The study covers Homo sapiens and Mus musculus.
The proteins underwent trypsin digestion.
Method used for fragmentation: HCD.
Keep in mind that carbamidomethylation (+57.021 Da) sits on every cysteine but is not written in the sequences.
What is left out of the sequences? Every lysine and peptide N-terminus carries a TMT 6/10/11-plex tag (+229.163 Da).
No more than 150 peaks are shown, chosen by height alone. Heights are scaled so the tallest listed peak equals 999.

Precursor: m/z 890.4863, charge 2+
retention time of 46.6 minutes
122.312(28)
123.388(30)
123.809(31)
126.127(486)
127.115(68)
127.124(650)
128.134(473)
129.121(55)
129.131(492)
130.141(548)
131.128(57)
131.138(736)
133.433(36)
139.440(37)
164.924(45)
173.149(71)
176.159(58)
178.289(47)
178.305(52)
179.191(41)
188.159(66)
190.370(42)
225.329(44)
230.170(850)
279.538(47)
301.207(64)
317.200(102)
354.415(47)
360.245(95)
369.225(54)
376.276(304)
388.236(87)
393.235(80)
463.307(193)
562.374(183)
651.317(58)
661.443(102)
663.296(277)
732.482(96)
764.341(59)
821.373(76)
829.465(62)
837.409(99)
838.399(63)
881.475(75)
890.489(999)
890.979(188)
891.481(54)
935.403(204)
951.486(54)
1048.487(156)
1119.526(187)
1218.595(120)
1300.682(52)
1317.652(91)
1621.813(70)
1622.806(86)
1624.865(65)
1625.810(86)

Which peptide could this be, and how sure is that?
SACDTGNLAVVSK - 0.99

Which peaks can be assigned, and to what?
126.127 reporter ion, 127.124 reporter ion, 128.134 reporter ion, 129.131 reporter ion, 130.141 reporter ion, 131.138 reporter ion, 230.170 cleaved tag, 317.200 b1, 360.245 a2, 376.276 y1, 388.236 b2, 463.307 y2, 562.374 y3, 661.443 y4, 663.296 b4, 732.482 y5, 764.341 b5, 821.373 b6, 881.475 precursor-H2O++, 890.489 precursor++, 935.403 b7, 1048.487 b8, 1119.526 b9, 1218.595 b10, 1317.652 b11

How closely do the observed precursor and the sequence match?
m/z calculated: 890.4874. Resulting error: -1.2 ppm.

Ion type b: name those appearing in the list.
b1, b2, b4, b5, b6, b7, b8, b9, b10 and b11.

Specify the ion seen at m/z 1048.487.
That's b8 at m/z 1048.487, in other words the first 8 residues (SACDTGNL), charge 1+.

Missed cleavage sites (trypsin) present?
No missed sites.